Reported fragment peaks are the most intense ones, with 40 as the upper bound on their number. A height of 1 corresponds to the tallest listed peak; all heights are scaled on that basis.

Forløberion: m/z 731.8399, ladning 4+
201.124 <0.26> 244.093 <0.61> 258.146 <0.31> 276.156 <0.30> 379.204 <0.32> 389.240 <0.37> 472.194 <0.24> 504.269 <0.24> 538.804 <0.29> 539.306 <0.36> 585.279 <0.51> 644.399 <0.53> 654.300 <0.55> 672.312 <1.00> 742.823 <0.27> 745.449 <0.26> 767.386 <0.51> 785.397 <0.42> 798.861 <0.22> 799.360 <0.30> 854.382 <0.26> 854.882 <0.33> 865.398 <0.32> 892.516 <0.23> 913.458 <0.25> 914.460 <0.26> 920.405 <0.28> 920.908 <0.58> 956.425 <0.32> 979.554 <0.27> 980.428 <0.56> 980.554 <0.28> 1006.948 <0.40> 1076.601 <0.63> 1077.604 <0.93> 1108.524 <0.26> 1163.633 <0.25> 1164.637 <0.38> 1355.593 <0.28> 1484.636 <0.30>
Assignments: 276.16: y2; 389.24: y3; 504.27: y4; 865.40: y7; 980.43: y8; 1108.52: y9; 798.86: y13²⁺; 920.41: y15²⁺; 472.19: b4; 585.28: b5; 672.31: b6; 785.40: b7; 913.46: b8; 258.15: y2-H2O; 854.38: y14-NH3²⁺; 654.30: b6-H2O; 767.39: b7-H2O; 201.12: internal LS; 244.09: internal DQ; 799.36: y13²⁺+i; 854.88: y14-NH3²⁺+i; 914.46: b8+i; 920.91: y15²⁺+i
Assignment: GYNHLSIQTADQLEDMKDTMEDLEK, probability 99%
Theoretical neutral mass: 2923.3216 Da; Precursor mass error: +3.1 ppm; Cleavages seen: 13 of 24; Source protein: Olfactomedin-4 (si:ch211-194m7.5, A0A8M6YVZ3); Species: Danio rerio; Measured neutral mass: 2923.330 Da
Another precursor seems to contribute: TSPGSTVTSVLSPSFTPTSVIK/3 at m/z 731.73, with 644.40: y6; 745.45: y7; 892.52: y8; 979.55: y9; 1076.60: y10; 1163.63: y11

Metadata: Organism(s): Danio rerio. Proteolysis was carried out with trypsin. Fragmentation was done with HCD.